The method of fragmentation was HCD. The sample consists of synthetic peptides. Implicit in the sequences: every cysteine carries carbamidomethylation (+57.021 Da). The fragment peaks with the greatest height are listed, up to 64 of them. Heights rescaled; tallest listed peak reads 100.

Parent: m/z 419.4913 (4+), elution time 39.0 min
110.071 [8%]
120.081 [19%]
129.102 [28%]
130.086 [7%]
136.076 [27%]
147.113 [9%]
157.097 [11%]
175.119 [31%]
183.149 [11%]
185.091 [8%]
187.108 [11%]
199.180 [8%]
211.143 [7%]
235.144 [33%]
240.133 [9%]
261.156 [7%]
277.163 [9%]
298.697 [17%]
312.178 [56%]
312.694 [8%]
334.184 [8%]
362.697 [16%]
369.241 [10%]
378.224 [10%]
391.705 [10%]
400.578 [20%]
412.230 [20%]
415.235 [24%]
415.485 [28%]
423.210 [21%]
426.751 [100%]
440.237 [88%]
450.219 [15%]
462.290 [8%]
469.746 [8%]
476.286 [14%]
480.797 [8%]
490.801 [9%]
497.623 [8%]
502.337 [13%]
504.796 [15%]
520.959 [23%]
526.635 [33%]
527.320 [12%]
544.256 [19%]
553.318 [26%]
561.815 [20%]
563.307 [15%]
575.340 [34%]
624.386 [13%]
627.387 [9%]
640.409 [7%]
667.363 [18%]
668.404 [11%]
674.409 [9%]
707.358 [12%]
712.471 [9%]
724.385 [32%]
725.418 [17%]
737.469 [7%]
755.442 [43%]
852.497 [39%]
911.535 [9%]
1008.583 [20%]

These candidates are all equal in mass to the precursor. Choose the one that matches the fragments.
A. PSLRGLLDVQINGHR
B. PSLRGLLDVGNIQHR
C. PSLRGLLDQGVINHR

B, which is PSLRGLLDVGNIQHR.

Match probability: 99%
Assigned peaks:
b8++: 426.751
y3: 440.237
y2: 312.178
b8: 852.497
y14+++: 526.635
y6: 724.385
y1: 175.119
prec-NH3++++ isotope: 415.485
y4: 553.318
prec-NH3++++: 415.235
y3-NH3: 423.210
b10: 1008.583
b11++: 561.815
y7++: 412.230
y5: 667.363
y6++: 362.697
b10++: 504.796
b9++: 476.286
b6: 624.386
y6-NH3: 707.358
a2: 157.097
b7++: 369.241
y4++: 277.163
y8++: 469.746
y13+++: 497.623
imm(H): 110.071
b2: 185.091
b6++: 312.694
y5++: 334.184
b7: 737.469